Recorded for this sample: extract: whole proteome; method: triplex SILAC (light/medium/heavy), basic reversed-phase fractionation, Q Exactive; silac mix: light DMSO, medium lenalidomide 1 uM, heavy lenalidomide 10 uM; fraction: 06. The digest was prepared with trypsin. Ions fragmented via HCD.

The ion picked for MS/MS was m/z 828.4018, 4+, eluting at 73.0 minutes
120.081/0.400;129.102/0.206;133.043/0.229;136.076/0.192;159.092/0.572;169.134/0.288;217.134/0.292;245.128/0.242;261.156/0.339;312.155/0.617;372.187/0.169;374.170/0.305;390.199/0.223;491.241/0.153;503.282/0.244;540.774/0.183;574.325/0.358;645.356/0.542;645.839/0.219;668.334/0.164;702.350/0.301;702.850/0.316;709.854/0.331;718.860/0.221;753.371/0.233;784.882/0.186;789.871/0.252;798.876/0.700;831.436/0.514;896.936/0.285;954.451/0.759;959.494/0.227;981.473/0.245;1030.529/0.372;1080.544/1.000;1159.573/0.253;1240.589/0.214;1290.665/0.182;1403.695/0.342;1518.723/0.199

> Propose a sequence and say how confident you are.
LASADRHTEVPTGTC[+57.0215]PVDPFEAQWAALENK
How sure: 0.99
Alternatives: none

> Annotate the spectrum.
120.081 immonium F, 129.102 y1-H2O, 133.043 immonium C(cam), 159.092 immonium W, 217.134 internal-PF-CO, 245.128 internal-PF, 261.156 y2, 312.155 internal-PVD, 372.187 y3-H2O, 374.170 internal-PFE, 390.199 y3, 491.241 b9^2, 503.282 y4, 540.774 b10^2, 574.325 y5, 645.356 y6, 668.334 b13^2, 702.350 y12^2, 702.850 y12^2 iso1, 709.854 b14-H2O^2, 718.860 b14^2, 789.871 b15-H2O^2, 798.876 b15^2, 831.436 y7, 896.936 b17^2, 954.451 b18^2, 959.494 y8, 981.473 b9, 1030.529 y9, 1080.544 b10, 1159.573 y10, 1240.589 b23^2, 1403.695 y12, 1518.723 y13

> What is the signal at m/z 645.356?
m/z 645.356: y6, the last 6 residues (AALENK), charge 1+.

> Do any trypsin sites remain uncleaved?
The missed-cleavage count is 1, with no cut after R6.

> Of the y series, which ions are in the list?
y2, y3, y4, y5, y6, y7, y8, y9, y10, y12 and y13.

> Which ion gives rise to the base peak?
m/z 1080.544 is identified as b10, representing the first 10 residues (LASADRHTEV), charge 1+.